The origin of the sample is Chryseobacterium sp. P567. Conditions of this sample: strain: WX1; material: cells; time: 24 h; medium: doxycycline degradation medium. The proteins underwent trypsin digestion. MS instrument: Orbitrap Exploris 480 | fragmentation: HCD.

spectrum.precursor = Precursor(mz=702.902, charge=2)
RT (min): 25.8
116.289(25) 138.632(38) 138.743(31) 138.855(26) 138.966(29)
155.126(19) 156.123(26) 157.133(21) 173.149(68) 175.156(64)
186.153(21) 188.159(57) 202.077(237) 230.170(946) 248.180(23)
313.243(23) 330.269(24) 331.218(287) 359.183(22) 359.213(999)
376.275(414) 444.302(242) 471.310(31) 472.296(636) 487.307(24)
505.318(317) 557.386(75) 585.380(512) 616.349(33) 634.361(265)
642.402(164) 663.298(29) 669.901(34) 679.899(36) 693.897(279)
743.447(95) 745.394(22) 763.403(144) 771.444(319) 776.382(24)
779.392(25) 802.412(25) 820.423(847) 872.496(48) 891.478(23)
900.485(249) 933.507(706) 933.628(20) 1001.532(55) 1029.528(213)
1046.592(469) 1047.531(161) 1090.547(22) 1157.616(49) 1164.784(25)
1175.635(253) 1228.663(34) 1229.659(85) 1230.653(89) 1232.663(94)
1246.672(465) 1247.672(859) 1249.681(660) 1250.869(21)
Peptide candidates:
  [+229.1629]-EILGEEEK[+229.1629] (0.99)
Formula: C56[13C]8H107N11[15N]2O21 | Share of listed intensity explained: 69% | Backbone bonds with an ion: 7 of 7 | Measured neutral mass: 1403.789 Da | Residues the ladder does not order: none
Peak labels: intact tag 230.170 | a1 331.218 | b1 359.213 | y1 376.275 | a2 444.302 | b2 472.296 | y2-H2O 487.307 | y2 505.318 | a3 557.386 | b3 585.380 | y3-H2O 616.349 | y3 634.361 | b4 642.402 | parent-H2O++ 693.897 | a5 743.447 | y4-H2O 745.394 | y4 763.403 | b5 771.444 | y5-H2O 802.412 | y5 820.423 | a6 872.496 | b6 900.485 | y6 933.507 | a7 1001.532 | b7 1029.528 | y7 1046.592